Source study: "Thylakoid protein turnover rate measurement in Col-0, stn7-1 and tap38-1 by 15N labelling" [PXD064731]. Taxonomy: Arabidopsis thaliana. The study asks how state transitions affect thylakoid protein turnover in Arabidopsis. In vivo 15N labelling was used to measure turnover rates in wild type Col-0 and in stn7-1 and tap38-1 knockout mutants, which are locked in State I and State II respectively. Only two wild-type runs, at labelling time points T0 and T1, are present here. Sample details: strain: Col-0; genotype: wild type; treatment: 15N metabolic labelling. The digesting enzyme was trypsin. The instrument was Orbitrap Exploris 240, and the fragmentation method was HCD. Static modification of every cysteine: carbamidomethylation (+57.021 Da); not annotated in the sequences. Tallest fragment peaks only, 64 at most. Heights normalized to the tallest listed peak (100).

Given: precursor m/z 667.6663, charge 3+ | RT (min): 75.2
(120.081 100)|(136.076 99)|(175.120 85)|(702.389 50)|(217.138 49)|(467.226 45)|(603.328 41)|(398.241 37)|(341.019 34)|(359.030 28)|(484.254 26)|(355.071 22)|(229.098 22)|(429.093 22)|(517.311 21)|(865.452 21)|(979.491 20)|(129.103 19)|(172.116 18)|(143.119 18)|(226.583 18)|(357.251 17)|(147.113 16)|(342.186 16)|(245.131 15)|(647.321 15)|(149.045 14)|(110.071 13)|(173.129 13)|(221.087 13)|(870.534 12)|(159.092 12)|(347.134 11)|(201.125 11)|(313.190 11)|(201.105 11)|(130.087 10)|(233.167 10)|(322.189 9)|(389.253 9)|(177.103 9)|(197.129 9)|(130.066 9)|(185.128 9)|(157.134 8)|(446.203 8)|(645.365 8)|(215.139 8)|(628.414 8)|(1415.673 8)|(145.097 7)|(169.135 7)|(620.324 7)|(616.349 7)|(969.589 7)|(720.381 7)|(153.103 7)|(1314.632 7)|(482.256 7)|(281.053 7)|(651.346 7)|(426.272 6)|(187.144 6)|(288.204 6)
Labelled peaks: y1+ +R (175.120); y2+ +L (288.204); y3+ +T (389.253); y4+ +Q (517.311); y5+ +Q (645.365); y6+ +G (702.389); y7+ +Y (865.452); y8+ +N (979.491); y11+ +GFM (1314.632); y12+ +T (1415.673); b2+ +ML (245.131); b3+ +P (342.186); a2+ (217.138); internal IT-CO (187.144); internal IT-H2O (197.129); internal IT (215.139); internal PMITGF (647.321); imm. F (120.081); imm. Y (136.076)
Likeliest peptide: MLPMITGFMNYGQQTLR
P(correct): 99%
Molecular formula: C88H141N23O24S3
Monoisotopic mass: 1999.9682 Da
Error: +4.4 ppm
Share of listed intensity explained: 46%
Backbone bonds with an ion: 12 of 16
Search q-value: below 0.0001
Protein match: NAD(P)H-quinone oxidoreductase subunit I, chloroplastic (ndhI, P56755)
Organism: Arabidopsis thaliana
Observed mass: 1999.977 Da